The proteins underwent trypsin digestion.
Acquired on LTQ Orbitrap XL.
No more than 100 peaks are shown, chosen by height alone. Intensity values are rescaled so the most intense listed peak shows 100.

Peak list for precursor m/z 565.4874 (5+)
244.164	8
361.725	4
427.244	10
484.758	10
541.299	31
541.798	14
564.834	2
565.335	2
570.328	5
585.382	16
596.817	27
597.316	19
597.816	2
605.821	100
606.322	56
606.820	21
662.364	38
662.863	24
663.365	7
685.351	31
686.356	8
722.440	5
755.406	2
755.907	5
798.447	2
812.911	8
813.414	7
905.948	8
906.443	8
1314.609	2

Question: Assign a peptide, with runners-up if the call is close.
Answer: LKEAGADINTGEDWIELDMHGKRPK
Confidence in the match: secure

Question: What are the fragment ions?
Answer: y2 244.164, y5 585.382, y6 722.440, y6 2+ 361.725, y7 2+ 427.244, y8 2+ 484.758, y9 2+ 541.299, y10 2+ 605.821, y11 2+ 662.364, y12 2+ 755.406, y13 2+ 812.911, y15 2+ 905.948, b6 570.328, b7 685.351, b13 1314.609, y10-H2O 2+ 596.817, y9 2+ M+1 541.798, y10-H2O 2+ M+1 597.316, y10-H2O 2+ M+2 597.816, y10 2+ M+1 606.322, y10 2+ M+2 606.820, y11 2+ M+1 662.863, y11 2+ M+2 663.365, b7 M+1 686.356, y13 2+ M+1 813.414, y15 2+ M+1 906.443